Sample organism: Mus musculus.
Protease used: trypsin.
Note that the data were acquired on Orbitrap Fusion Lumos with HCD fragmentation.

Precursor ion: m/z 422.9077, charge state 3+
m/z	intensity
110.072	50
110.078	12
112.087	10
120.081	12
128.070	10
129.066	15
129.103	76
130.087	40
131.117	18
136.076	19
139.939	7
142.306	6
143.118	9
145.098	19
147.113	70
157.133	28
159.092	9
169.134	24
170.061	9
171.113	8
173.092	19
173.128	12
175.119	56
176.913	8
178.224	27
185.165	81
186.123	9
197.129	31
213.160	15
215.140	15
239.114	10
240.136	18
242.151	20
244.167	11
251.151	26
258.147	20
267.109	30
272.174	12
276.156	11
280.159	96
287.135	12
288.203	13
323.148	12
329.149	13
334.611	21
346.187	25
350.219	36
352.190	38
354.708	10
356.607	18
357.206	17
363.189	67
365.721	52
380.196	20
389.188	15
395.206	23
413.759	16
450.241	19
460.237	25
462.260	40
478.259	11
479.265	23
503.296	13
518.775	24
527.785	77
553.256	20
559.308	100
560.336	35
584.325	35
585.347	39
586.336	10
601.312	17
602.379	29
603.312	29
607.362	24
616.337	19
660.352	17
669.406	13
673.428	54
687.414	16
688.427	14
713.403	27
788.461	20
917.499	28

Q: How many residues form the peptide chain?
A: Number of residues: 11.

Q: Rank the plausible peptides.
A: VLHEKTPVSEK
Match probability: 0.99

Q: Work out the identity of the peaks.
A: 147.113 (y1), 276.156 (y2), 363.189 (y3), 462.260 (y4), 559.308 (y5), 280.159 (y5++), 660.352 (y6), 788.461 (y7), 917.499 (y8), 527.785 (y9++), 352.190 (y9+++), 584.325 (y10++), 213.160 (b2), 350.219 (b3), 479.265 (b4), 240.136 (b4++), 607.362 (b5), 354.708 (b6++), 129.103 (y1-H2O), 130.087 (y1-NH3), 258.147 (y2-H2O), 173.092 (y3-H2O++), 450.241 (y8-H2O++), 518.775 (y9-H2O++), 346.187 (b6-NH3++), 185.165 (a2), 169.134 (int PV-CO), 197.129 (int PV), 239.114 (int HE-CO), 251.151 (int LH), 267.109 (int HE), 380.196 (int LHE), 395.206 (int HEK), 110.072 (Imm-H)